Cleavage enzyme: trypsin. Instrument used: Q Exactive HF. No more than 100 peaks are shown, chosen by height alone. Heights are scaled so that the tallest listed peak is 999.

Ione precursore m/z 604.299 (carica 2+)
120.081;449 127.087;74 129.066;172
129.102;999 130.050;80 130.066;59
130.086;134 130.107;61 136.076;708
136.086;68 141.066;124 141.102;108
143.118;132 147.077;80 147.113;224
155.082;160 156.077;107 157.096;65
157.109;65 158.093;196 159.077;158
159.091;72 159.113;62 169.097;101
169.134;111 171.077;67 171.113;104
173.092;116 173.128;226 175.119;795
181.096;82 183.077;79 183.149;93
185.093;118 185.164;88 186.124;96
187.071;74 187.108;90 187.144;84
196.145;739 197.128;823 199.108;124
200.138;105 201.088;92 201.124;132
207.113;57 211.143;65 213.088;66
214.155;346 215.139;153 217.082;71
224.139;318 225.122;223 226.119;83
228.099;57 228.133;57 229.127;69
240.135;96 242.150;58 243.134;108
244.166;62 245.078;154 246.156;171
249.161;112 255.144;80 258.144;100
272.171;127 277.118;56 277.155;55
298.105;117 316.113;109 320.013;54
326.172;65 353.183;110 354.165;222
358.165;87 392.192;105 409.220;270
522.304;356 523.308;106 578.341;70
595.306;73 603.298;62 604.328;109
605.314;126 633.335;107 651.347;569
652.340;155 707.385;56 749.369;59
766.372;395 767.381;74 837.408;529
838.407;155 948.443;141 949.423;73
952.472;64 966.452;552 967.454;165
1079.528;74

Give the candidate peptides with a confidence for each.
1. QLEADELYAR, 99%

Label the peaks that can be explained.
136.076 imm Y; 157.109 y1-H2O; 158.093 y1-NH3; 159.077 int(AD-CO); 173.092 int(EA-CO); 175.119 y1; 183.077 int(EA-H2O); 187.071 int(AD); 201.088 int(EA); 214.155 a2; 215.139 int(LE-CO); 217.082 int(DE-CO); 224.139 b2-H2O; 225.122 b2-NH3; 229.127 y2-NH3; 242.150 b2; 243.134 int(LE); 245.078 int(DE); 246.156 y2; 249.161 int(LY-CO); 277.155 int(LY); 298.105 int(EAD-H2O); 316.113 int(EAD); 326.172 y5²⁺; 353.183 b3-H2O; 354.165 b3-NH3; 392.192 y3-NH3; 409.220 y3; 522.304 y4; 523.308 y4 isotope; 633.335 y5-H2O; 651.347 y5; 766.372 y6; 767.381 y6 isotope; 837.408 y7; 838.407 y7 isotope; 948.443 y8-H2O; 949.423 y8-NH3; 966.452 y8; 967.454 y8 isotope; 1079.528 y9

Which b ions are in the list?
b2.

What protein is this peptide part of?
Ubiquitin-binding protein cue5 (Aud_008629, A0A8E0R0N6, Aspergillus udagawae), residues 129 to 138 (not unique: other genes encoding it, 6).

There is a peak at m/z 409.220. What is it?
The identity of the m/z 409.220 peak is y3: the last 3 residues (YAR), charge 1+.

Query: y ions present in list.
y1, y2, y3, y4, y5, y6, y7, y8 and y9.